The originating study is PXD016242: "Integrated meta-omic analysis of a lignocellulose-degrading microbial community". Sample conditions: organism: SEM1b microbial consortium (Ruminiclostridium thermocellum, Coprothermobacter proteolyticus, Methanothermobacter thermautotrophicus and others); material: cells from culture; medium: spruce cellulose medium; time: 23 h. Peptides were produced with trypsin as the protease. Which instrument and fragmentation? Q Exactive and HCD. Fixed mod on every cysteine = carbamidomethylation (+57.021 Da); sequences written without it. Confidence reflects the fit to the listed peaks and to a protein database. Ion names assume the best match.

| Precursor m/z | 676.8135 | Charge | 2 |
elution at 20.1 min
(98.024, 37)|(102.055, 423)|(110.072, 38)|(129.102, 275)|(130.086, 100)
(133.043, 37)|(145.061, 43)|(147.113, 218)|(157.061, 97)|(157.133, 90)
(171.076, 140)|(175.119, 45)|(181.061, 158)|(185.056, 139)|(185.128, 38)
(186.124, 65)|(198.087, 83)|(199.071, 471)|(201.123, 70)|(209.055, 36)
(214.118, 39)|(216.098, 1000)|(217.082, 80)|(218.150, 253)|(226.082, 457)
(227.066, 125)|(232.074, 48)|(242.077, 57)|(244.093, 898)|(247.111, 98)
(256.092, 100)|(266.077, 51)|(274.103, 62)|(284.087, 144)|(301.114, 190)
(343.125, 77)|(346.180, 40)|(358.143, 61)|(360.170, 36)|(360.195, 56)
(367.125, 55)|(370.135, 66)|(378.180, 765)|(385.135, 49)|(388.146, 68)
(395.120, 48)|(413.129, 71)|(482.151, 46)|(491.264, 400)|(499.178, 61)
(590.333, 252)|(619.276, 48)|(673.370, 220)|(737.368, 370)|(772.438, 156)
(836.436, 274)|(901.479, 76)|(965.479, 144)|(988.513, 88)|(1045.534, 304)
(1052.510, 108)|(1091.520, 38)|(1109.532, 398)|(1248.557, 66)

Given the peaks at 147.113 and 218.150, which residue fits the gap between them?
Here the gap is 71.037, a match for alanine (A) with its residue mass of 71.037.

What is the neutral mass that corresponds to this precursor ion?
1351.612 Da = 2 × (m/z − 1.00728).

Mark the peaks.
147.113  y1 +K
218.150  y2 +A
378.180  y3 +C
491.264  y4 +I
590.333  y5 +V
737.368  y6 +M[Oxidation]
836.436  y7 +V
965.479  y8 +E
1052.510  y9 +S
1109.532  y10 +G
244.093  b2 +NE
301.114  b3 +G
388.146  b4 +S
129.102  y1-H2O
130.086  y1-NH3
201.123  y2-NH3
360.170  y3-H2O
673.370  y6-CH4SO
772.438  y7-CH4SO
901.479  y8-CH4SO
988.513  y9-CH4SO
1045.534  y10-CH4SO
1091.520  y10-H2O
226.082  b2-H2O
227.066  b2-NH3
284.087  b3-NH3
370.135  b4-H2O
499.178  b5-H2O
216.098  a2
145.061  internal-GS
199.071  internal-SE-H2O
217.082  internal-SE
232.074  internal-CA
247.111  internal-VM[Oxidation]
256.092  internal-EGS-H2O
274.103  internal-EGS
346.180  internal-VM[Oxidation]V
360.195  internal-M[Oxidation]VI
102.055  imm. E
133.043  imm. C(cam)

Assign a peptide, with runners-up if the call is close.
NEGSEVM[Oxidation]VICAK (near certain)

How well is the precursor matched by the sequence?
The expected m/z is 676.8129, making the error +0.9 ppm.